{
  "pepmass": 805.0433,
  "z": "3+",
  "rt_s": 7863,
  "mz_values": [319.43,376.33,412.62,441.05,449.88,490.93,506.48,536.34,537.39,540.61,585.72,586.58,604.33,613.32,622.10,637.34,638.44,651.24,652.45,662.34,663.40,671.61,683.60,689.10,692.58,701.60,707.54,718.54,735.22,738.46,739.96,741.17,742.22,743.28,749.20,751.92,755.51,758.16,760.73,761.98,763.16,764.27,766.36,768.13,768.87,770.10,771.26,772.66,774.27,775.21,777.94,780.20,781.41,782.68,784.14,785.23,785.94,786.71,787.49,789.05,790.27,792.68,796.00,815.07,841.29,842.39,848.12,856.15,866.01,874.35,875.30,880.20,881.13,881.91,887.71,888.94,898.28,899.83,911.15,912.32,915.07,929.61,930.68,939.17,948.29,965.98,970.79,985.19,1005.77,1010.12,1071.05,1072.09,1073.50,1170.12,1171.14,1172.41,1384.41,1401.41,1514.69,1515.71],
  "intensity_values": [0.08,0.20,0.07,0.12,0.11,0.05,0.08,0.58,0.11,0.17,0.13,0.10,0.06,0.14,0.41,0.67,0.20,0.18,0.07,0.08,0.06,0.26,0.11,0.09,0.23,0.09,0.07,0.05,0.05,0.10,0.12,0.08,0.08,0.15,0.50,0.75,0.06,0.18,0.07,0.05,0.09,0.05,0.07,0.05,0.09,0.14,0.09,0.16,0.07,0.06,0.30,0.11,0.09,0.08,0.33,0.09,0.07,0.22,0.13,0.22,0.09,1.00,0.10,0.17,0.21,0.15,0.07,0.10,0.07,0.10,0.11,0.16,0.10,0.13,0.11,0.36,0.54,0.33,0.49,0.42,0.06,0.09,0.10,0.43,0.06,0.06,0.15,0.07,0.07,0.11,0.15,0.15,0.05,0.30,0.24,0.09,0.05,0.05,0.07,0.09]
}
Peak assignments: 637.34 = y3+; 536.34 = y2+; 898.28 = y6+; 749.20 = b12-H2O++; 939.17 = b16++; 888.94 = b15++; 784.14 = y4+; 777.94 = b13-H2O++; 786.71 = b13++; 841.29 = y5+; 376.33 = y1+; 638.44 = y3+ M+1; 758.16 = b12++; 651.24 = b10++ or b5-NH3+; 815.07 = b6+ or b14++; 743.28 = y11++; 537.39 = y2+ M+1; 449.88 = y6++; 785.23 = y4+ M+1; 1515.71 = b12+; 701.60 = b11++; 506.48 = y7++; 766.36 = y4-H2O+
What it could be:
* QHNC[Carbamidomethyl]QFLC[Carbamidomethyl]VNTLGGFTC[Carbamidomethyl]K[TMT6plex] (0.75)
* QHNC[Carbamidomethyl]QFLC[Carbamidomethyl]VNTIGGFTC[Carbamidomethyl]K[TMT6plex] (0.10)
I/L variants: identical fragment masses.

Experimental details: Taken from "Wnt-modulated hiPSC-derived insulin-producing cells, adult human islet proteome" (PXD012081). This one is from Homo sapiens. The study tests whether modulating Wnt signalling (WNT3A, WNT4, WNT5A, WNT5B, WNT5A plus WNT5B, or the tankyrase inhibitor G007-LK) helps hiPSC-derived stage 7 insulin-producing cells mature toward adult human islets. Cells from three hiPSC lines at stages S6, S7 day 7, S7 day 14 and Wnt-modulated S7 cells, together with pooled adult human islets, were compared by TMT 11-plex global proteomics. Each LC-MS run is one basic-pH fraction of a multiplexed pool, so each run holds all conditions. Conditions of this sample: run type: fraction series; material: hiPSC-derived pancreatic endocrine cells and adult pancreatic islets (mixed in TMT pool); extract: basic pH reversed-phase peptide fraction. Proteins were digested with trypsin. Instrument: Orbitrap Fusion; fragmentation: CID. Low-resolution MS/MS; allow 0.5 m/z on fragment masses.